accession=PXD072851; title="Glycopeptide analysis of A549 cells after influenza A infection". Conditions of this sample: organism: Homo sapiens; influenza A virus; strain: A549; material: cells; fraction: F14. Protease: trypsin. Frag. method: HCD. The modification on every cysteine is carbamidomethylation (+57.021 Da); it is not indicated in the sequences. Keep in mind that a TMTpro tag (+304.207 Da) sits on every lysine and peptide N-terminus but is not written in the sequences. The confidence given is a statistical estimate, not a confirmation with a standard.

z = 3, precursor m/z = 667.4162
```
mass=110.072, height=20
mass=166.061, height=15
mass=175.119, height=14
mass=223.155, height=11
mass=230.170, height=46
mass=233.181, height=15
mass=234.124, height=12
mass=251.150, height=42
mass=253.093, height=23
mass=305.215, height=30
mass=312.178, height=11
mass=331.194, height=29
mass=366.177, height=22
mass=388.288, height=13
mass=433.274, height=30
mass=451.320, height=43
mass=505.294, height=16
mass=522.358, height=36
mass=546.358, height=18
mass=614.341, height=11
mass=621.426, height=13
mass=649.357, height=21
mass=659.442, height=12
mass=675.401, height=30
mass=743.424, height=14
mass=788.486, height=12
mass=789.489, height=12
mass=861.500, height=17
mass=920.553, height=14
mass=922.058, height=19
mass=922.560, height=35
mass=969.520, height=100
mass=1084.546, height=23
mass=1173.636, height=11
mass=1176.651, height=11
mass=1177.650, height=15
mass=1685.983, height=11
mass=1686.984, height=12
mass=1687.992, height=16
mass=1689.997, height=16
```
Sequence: QLLSDKQQK
Confidence: fairly high, 90%
Elemental formula: C70[13C]21H157N17[15N]6O25
Precursor error: +1.0 ppm
Explained intensity: 17%
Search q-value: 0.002
Protein: Ras GTPase-activating-like protein IQGAP1 (IQGAP1, P46940)
Position in protein: 349-357
Order not fixed by the main ion series: S4-D5, K6-Q8
Fragment annotation:
```
mass=110.072, height=20 <unassigned>
mass=166.061, height=15 <unassigned>
mass=175.119, height=14 <unassigned>
mass=223.155, height=11 <unassigned>
mass=230.170, height=46 <unassigned>
mass=233.181, height=15 <unassigned>
mass=234.124, height=12 <unassigned>
mass=251.150, height=42 <unassigned>
mass=253.093, height=23 <unassigned>
mass=305.215, height=30 <intact tag>
mass=312.178, height=11 <unassigned>
mass=331.194, height=29 <unassigned>
mass=366.177, height=22 <unassigned>
mass=388.288, height=13 <unassigned>
mass=433.274, height=30 <b1>
mass=451.320, height=43 <y1>
mass=505.294, height=16 <unassigned>
mass=522.358, height=36 <unassigned>
mass=546.358, height=18 <b2>
mass=614.341, height=11 <unassigned>
mass=621.426, height=13 <unassigned>
mass=649.357, height=21 <unassigned>
mass=659.442, height=12 <b3>
mass=675.401, height=30 <unassigned>
mass=743.424, height=14 <unassigned>
mass=788.486, height=12 <unassigned>
mass=789.489, height=12 <unassigned>
mass=861.500, height=17 <b5>
mass=920.553, height=14 <unassigned>
mass=922.058, height=19 <unassigned>
mass=922.560, height=35 <unassigned>
mass=969.520, height=100 <unassigned>
mass=1084.546, height=23 <unassigned>
mass=1173.636, height=11 <unassigned>
mass=1176.651, height=11 <unassigned>
mass=1177.650, height=15 <unassigned>
mass=1685.983, height=11 <unassigned>
mass=1686.984, height=12 <unassigned>
mass=1687.992, height=16 <unassigned>
mass=1689.997, height=16 <unassigned>
```